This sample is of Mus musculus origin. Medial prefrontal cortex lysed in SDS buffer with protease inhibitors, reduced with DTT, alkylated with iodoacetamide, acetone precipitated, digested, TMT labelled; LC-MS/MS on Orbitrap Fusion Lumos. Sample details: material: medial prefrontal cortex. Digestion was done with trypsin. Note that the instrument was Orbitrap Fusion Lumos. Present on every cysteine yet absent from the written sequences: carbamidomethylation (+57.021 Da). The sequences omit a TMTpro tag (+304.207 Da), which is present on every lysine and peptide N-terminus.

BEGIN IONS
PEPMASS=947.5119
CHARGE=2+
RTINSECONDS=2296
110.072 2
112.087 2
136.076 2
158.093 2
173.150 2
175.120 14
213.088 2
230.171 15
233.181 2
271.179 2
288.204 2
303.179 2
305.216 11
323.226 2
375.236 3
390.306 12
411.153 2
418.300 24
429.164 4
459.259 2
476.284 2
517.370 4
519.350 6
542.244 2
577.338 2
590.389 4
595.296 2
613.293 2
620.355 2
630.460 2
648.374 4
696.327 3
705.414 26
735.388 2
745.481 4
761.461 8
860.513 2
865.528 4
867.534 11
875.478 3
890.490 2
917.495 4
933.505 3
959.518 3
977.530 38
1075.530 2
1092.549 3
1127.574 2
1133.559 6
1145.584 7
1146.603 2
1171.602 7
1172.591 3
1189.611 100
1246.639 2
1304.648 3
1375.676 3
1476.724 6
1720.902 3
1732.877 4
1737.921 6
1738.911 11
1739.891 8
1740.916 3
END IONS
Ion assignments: 175.120 is y1, 288.204 is y2, 375.236 is y3, 476.284 is y4, 577.338 is y5, 648.374 is y6, 761.461 is y7, 890.490 is y8, 977.530 is y9, 1092.549 is y10, 1189.611 is y11, 1304.648 is y12, 1375.676 is y13, 1476.724 is y14, 418.300 is b1, 519.350 is b2, 590.389 is b3, 705.414 is b4, 917.495 is b6, 1133.559 is b8, 1246.639 is b9, 158.093 is y1-17, 271.179 is y2-17, 459.259 is y4-17, 959.518 is y9-18, 1075.530 is y10-17, 1171.602 is y11-18, 1172.591 is y11-17, 390.306 is a1, 213.088 is DP internal, 429.164 is PDSE internal, 542.244 is PDSEI internal, 112.087 is immonium R-17, 305.216 is tag ion
Hits: {"LTADPDSEIATTSLR": 0.99}
Molecular formula: C74[13C]7H137N19[15N]2O30
Monoisotopic mass: 1893.0016 Da
Precursor mass error: +4.0 ppm
Backbone bonds with an ion: 14 of 14
Residues the ladder does not order: none